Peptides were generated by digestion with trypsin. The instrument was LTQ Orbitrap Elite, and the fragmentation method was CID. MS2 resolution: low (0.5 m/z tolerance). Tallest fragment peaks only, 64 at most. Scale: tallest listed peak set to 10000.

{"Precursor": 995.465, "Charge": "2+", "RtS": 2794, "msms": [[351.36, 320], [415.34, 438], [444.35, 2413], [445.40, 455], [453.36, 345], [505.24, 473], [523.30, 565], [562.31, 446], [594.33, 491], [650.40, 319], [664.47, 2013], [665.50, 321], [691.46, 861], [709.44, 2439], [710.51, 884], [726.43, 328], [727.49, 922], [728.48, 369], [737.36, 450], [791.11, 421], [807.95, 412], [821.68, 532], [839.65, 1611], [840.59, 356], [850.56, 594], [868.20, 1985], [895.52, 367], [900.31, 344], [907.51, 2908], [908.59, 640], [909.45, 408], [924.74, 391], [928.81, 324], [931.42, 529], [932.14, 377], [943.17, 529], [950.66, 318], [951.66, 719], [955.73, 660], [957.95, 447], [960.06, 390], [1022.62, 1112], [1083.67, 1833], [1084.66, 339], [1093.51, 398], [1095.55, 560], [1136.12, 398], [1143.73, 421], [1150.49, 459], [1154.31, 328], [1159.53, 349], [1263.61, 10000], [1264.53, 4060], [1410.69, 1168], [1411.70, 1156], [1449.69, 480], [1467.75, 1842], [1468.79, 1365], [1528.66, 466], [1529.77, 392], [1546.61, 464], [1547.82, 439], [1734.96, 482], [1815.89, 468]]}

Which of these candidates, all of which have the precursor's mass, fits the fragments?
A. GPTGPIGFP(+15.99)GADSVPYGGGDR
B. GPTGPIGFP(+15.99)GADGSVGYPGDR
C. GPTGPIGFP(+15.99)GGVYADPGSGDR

B, i.e. GPTGPIGFP(+15.99)GADGSVGYPGDR. b and y ions that find a matching peak: 17 for A, 20 for B and 13 for C.

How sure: fairly confident, 90%
Fragment matches: 1263.61 -> y13, 1264.53 -> y13 13C, 907.51 -> y9, 709.44 -> b8-H2O, 444.35 -> y4, 664.47 -> y6, 868.20 -> y18 2+, 1467.75 -> y15, 1083.67 -> b12, 839.65 -> y17 2+, 1468.79 -> y15 13C, 1410.69 -> y14, 1411.70 -> y14 13C, 1022.62 -> y10, 727.49 -> b8, 710.51 -> b8-H2O 13C, 908.59 -> y9 13C, 850.56 -> y8, 523.30 -> b6, 1734.96 -> y18, 1449.69 -> y15-H2O, 505.24 -> b6-H2O, 1815.89 -> b20, 1528.66 -> b17-H2O, 1150.49 -> y12, 445.40 -> y4 13C, 562.31 -> b7-H2O, 791.11 -> y16 2+, 1093.51 -> y11, 1529.77 -> b17-H2O 13C, 728.48 -> b8 13C, 1084.66 -> b12 13C, 665.50 -> y6 13C, 950.66 -> b11-H2O